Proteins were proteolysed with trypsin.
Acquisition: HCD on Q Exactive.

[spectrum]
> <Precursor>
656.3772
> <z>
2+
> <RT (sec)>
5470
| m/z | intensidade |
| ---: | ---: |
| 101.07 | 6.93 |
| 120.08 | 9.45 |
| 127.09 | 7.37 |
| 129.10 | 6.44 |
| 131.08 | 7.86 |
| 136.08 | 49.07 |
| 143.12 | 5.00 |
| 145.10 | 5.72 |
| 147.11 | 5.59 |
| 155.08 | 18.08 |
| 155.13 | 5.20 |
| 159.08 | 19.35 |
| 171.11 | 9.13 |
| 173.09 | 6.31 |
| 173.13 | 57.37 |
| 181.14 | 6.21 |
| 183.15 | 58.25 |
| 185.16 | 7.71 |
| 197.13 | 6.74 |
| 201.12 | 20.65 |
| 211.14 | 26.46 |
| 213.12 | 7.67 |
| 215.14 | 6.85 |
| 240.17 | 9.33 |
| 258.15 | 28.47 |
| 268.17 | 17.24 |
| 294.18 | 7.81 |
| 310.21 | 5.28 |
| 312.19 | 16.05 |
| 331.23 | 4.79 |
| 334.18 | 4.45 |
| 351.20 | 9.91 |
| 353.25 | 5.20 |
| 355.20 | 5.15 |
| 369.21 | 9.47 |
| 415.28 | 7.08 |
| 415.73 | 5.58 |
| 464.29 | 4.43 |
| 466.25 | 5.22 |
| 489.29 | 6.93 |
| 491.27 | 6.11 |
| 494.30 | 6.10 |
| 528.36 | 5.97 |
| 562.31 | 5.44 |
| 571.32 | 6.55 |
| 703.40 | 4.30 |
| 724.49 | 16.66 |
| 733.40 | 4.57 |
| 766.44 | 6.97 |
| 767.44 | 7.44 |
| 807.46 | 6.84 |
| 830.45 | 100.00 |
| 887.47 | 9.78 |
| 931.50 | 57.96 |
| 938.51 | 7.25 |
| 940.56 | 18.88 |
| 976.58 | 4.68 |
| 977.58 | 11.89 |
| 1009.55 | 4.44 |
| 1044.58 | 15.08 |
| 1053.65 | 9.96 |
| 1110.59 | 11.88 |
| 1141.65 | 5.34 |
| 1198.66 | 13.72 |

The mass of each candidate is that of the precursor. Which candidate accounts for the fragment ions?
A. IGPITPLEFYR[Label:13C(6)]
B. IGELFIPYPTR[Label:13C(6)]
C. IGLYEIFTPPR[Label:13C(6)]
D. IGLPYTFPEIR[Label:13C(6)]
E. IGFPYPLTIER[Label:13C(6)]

(A)
Number of matched b and y ions: 12 for A, 5 for B, 5 for C, 7 for D and 5 for E.

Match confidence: confident
Marked peaks:
| m/z | ion |
|---|---|
| 120.08 | imm(F) |
| 136.08 | imm(Y) |
| 143.12 | a2 |
| 171.11 | b2 |
| 181.14 | y1 |
| 240.17 | a3 |
| 268.17 | b3 |
| 294.18 | int PIT-18 |
| 312.19 | int PIT |
| 369.21 | int GPIT |
| 415.73 | y6^2 |
| 464.29 | b5-18 |
| 466.25 | y7^2 |
| 491.27 | y3 |
| 562.31 | y9-18^2 |
| 571.32 | y9^2 |
| 733.40 | y5 |
| 830.45 | y6 |
| 931.50 | y7 |
| 1044.58 | y8 |
| 1198.66 | y10 |